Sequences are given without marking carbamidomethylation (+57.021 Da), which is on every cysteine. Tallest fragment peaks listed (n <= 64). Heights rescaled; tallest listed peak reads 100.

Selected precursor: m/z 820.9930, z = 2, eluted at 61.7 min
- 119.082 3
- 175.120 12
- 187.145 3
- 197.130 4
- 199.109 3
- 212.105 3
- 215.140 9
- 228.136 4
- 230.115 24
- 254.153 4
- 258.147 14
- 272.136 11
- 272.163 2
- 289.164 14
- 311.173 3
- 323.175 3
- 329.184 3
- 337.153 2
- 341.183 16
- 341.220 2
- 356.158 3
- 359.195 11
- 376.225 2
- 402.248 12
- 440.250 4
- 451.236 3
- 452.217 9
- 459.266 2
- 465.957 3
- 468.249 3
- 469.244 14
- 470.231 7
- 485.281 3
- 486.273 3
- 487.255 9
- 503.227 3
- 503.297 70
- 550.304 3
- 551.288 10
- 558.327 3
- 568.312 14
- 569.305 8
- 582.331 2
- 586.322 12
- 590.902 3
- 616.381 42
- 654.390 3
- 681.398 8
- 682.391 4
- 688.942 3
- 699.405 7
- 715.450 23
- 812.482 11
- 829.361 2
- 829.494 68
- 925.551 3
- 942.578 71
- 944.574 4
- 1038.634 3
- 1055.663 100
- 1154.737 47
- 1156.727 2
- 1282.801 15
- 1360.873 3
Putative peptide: SGLTQVLLNVLTLNR (confidence 99%)
Mods: none
Elemental formula: C72H129N21O22
Error: +5.7 ppm
Backbone bonds with an ion: 12 of 14
Source protein: Glutathione hydrolase 7 (GGT7, Q9UJ14)
Organism: Homo sapiens
Precursor neutral mass: 1639.971 Da
Stretches of unproven order: S1-L3
Fragment matches:
- 119.082 3 <unassigned>
- 175.120 12 <y1+>
- 187.145 3 <internal LT-CO>
- 197.130 4 <internal LT-H2O>
- 199.109 3 <unassigned>
- 212.105 3 <internal TQ-H2O>
- 215.140 9 <internal LT>
- 228.136 4 <internal QV>
- 230.115 24 <internal TQ>
- 254.153 4 <internal GLT-H2O>
- 258.147 14 <b3+>
- 272.136 11 <y2-NH3+>
- 272.163 2 <internal GLT>
- 289.164 14 <y2+>
- 311.173 3 <internal TQV-H2O>
- 323.175 3 <unassigned>
- 329.184 3 <internal TQV>
- 337.153 2 <unassigned>
- 341.183 16 <b4-H2O+>
- 341.220 2 <internal QVL>
- 356.158 3 <unassigned>
- 359.195 11 <b4+>
- 376.225 2 <unassigned>
- 402.248 12 <y3+>
- 440.250 4 <unassigned>
- 451.236 3 <unassigned>
- 452.217 9 <unassigned>
- 459.266 2 <unassigned>
- 465.957 3 <unassigned>
- 468.249 3 <unassigned>
- 469.244 14 <b5-H2O+>
- 470.231 7 <b5-NH3+>
- 485.281 3 <y4-H2O+>
- 486.273 3 <y4-NH3+>
- 487.255 9 <b5+>
- 503.227 3 <unassigned>
- 503.297 70 <y4+>
- 550.304 3 <unassigned>
- 551.288 10 <unassigned>
- 558.327 3 <a6+>
- 568.312 14 <b6-H2O+>
- 569.305 8 <unassigned>
- 582.331 2 <unassigned>
- 586.322 12 <b6+>
- 590.902 3 <unassigned>
- 616.381 42 <y5+>
- 654.390 3 <unassigned>
- 681.398 8 <b7-H2O+>
- 682.391 4 <unassigned>
- 688.942 3 <unassigned>
- 699.405 7 <b7+>
- 715.450 23 <y6+>
- 812.482 11 <unassigned>
- 829.361 2 <unassigned>
- 829.494 68 <y7+>
- 925.551 3 <y8-NH3+>
- 942.578 71 <y8+>
- 944.574 4 <unassigned>
- 1038.634 3 <y9-NH3+>
- 1055.663 100 <y9+>
- 1154.737 47 <y10+>
- 1156.727 2 <unassigned>
- 1282.801 15 <y11+>
- 1360.873 3 <unassigned>

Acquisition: Material from Homo sapiens was analysed. Method used for fragmentation: HCD.